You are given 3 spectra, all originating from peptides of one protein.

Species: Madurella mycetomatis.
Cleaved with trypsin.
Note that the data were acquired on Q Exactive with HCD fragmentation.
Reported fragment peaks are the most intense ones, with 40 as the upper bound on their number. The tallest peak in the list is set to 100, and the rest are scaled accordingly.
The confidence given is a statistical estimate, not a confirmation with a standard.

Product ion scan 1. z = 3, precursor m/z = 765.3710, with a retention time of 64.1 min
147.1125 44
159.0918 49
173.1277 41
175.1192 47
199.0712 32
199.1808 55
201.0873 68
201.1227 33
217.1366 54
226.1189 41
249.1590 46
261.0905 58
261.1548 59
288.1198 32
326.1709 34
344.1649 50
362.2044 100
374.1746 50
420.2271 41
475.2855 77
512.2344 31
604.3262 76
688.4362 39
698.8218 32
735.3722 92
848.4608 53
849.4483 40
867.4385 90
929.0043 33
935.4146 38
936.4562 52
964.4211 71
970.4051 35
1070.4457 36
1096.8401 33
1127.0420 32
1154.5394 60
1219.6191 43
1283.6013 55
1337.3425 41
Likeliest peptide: ILQHM(+15.99)VESEAEYIMELTNK (0.99)
Interpreted peaks:
147.1125 44 y1
159.0918 49 ?
173.1277 41 ?
175.1192 47 ?
199.0712 32 ?
199.1808 55 a2
201.0873 68 internal-EA
201.1227 33 ?
217.1366 54 ?
226.1189 41 ?
249.1590 46 ?
261.0905 58 internal-ME
261.1548 59 y2
288.1198 32 internal-SEA
326.1709 34 ?
344.1649 50 ?
362.2044 100 y3
374.1746 50 internal-IME
420.2271 41 ?
475.2855 77 y4
512.2344 31 ?
604.3262 76 y5
688.4362 39 ?
698.8218 32 ?
735.3722 92 y6
848.4608 53 y7
849.4483 40 ?
867.4385 90 b7
929.0043 33 ?
935.4146 38 ?
936.4562 52 b8-H2O
964.4211 71 ?
970.4051 35 ?
1070.4457 36 ?
1096.8401 33 ?
1127.0420 32 ?
1154.5394 60 b10
1219.6191 43 ?
1283.6013 55 b11
1337.3425 41 ?

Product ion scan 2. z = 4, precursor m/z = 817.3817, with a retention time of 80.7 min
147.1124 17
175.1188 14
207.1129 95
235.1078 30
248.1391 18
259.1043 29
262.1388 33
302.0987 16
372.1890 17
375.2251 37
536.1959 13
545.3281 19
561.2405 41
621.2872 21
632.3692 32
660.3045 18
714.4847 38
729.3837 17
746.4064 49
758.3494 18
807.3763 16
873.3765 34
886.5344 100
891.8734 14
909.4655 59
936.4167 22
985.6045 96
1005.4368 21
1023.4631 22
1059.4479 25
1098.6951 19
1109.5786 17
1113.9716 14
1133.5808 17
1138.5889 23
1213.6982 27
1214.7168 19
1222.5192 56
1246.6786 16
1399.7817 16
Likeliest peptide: SFDSALHDWYPPGHGDVFESLYNSGILDK (0.99)
Interpreted peaks:
147.1124 17 y1
175.1188 14 ?
207.1129 95 a2
235.1078 30 b2
248.1391 18 ?
259.1043 29 internal-NSG
262.1388 33 y2
302.0987 16 ?
372.1890 17 internal-NSGI
375.2251 37 y3
536.1959 13 ?
545.3281 19 y5
561.2405 41 internal-PPGHGD
621.2872 21 b6
632.3692 32 y6
660.3045 18 ?
714.4847 38 ?
729.3837 17 y7-NH3
746.4064 49 y7
758.3494 18 b7
807.3763 16 ?
873.3765 34 b8
886.5344 100 ?
891.8734 14 b16 2+
909.4655 59 y8
936.4167 22 ?
985.6045 96 ?
1005.4368 21 ?
1023.4631 22 ?
1059.4479 25 b9
1098.6951 19 ?
1109.5786 17 y10
1113.9716 14 b20-H2O 2+
1133.5808 17 ?
1138.5889 23 ?
1213.6982 27 ?
1214.7168 19 ?
1222.5192 56 b10
1246.6786 16 ?
1399.7817 16 ?
Probable second peptide in the scan: YAGEDIVGDTVLLLR, 2+, precursor 817.44. Ions: y1 175.1188, b5 536.1959, y6 714.4847, y8 886.5344, y9 985.6045, y13 1399.7817

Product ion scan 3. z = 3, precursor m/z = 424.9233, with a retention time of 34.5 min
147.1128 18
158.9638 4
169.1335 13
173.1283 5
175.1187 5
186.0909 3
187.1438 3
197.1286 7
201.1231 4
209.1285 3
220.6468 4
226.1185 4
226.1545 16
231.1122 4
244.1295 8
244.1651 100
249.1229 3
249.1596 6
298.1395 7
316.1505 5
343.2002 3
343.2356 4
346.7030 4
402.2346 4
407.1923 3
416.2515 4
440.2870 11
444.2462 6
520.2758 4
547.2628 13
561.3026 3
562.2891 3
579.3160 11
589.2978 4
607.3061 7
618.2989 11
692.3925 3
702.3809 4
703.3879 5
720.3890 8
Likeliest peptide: IYKDSLLPVPK (0.99)
Interpreted peaks:
147.1128 18 y1
158.9638 4 ?
169.1335 13 internal-PV-CO
173.1283 5 internal-SL-CO
175.1187 5 ?
186.0909 3 ?
187.1438 3 ?
197.1286 7 internal-PV
201.1231 4 internal-SL
209.1285 3 ?
220.6468 4 y4 2+
226.1185 4 ?
226.1545 16 y2-H2O
231.1122 4 ?
244.1295 8 internal-KD
244.1651 100 y2
249.1229 3 ?
249.1596 6 a2
298.1395 7 internal-DSL-H2O
316.1505 5 internal-DSL
343.2002 3 ?
343.2356 4 y3
346.7030 4 ?
402.2346 4 ?
407.1923 3 internal-YKD
416.2515 4 ?
440.2870 11 y4
444.2462 6 internal-KDSL
520.2758 4 b4
547.2628 13 ?
561.3026 3 ?
562.2891 3 ?
579.3160 11 a5
589.2978 4 b5-H2O
607.3061 7 b5
618.2989 11 ?
692.3925 3 a6
702.3809 4 b6-H2O
703.3879 5 ?
720.3890 8 b6

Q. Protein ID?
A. UTP--glucose-1-phosphate uridylyltransferase (MMYC01_210161, A0A175VPZ3).

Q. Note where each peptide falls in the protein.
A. IYKDSLLPVPK (214-224), SFDSALHDWYPPGHGDVFESLYNSGILDK (225-253), ILQHMVESEAEYIMELTNK (278-296).

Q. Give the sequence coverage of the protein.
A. Covered residues: 59/524 (11%).